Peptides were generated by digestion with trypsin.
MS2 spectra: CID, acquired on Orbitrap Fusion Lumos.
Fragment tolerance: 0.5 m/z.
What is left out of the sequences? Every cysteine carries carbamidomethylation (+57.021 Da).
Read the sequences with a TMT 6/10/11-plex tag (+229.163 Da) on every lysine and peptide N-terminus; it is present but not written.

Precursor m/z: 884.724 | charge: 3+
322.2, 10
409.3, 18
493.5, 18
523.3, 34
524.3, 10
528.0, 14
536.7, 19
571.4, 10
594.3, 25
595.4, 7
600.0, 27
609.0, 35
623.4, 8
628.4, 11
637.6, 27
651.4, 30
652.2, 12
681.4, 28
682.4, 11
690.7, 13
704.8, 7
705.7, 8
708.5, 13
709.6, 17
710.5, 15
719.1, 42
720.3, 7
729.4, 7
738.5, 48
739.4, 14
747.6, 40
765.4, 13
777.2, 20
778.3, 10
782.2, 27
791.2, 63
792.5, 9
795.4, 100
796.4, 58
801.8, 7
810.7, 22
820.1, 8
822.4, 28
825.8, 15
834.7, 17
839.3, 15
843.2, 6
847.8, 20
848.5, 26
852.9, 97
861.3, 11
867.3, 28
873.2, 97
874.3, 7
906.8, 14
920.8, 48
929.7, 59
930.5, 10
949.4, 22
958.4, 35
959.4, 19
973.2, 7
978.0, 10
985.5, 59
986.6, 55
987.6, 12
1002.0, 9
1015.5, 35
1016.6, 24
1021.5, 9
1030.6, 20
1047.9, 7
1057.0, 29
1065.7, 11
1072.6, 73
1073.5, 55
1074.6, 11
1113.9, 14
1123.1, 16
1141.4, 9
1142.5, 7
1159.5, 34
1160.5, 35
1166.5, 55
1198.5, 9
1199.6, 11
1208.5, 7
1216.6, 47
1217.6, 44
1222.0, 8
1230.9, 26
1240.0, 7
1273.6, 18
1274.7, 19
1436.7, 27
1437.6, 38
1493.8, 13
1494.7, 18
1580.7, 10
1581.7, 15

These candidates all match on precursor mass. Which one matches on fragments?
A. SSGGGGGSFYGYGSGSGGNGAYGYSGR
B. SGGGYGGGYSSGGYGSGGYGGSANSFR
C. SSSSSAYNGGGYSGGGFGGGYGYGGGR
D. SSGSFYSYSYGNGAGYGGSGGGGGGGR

B

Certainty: almost certain
Fragment matches:
322.2 → y2
409.3 → y3
523.3 → y4
524.3 → y4 isotope
594.3 → y5
595.4 → y5 isotope
609.0 → y13++
623.4 → a5
628.4 → b13-H2O++
637.6 → b13++
651.4 → b5
652.2 → b5 isotope
681.4 → y6
682.4 → y6 isotope
708.5 → b6
719.1 → y15++ or b14++
738.5 → y7
739.4 → y7 isotope
747.6 → y16++ or b15++
765.4 → b7
791.2 → y17++ or b16++
795.4 → y8
796.4 → y8 isotope
822.4 → b8
834.7 → y18++
929.7 → b19++
958.4 → y9
959.4 → y9 isotope
973.2 → y21++
985.5 → b9
1015.5 → y10
1016.6 → y10 isotope
1065.7 → b23++
1072.6 → y11 or b10
1159.5 → y12 or b11
1198.5 → b12-H2O or y13-H2O
1199.6 → y13-NH3 or b12-NH3
1216.6 → y13 or b12
1273.6 → b13
1436.7 → b14 or y15
1493.8 → y16 or b15
1580.7 → y17 or b16